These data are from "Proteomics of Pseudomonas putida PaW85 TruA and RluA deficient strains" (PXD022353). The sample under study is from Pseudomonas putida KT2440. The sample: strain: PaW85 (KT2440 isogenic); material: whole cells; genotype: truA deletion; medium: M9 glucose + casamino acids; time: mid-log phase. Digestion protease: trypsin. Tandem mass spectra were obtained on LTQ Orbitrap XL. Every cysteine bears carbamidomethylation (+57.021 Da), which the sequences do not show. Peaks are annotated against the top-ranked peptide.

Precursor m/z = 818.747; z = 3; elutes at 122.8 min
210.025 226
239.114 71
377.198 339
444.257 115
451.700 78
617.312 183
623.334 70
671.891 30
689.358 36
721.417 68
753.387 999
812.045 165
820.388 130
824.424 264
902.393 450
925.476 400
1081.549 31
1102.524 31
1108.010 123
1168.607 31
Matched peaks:
444.257,y4
753.387,y7
377.198,y7++
824.424,y8
925.476,y9
1081.549,y11
1168.607,y12
1102.524,b11
Proposed sequence: VDGKVECVSGALASGVTAPPDTAPR
P(correct): 90%
Other candidates: none
Modified residues: only the fixed ones; Formula: C103H172N30O37S; Calculated mass: 2453.2220 Da; Share of listed intensity explained: 58%; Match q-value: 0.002; From protein: Sigma factor AlgU regulatory protein MucB (mucB, Q88MY9); Protein positions: 87-111; Organism: Pseudomonas putida; Measured neutral mass: 2453.219 Da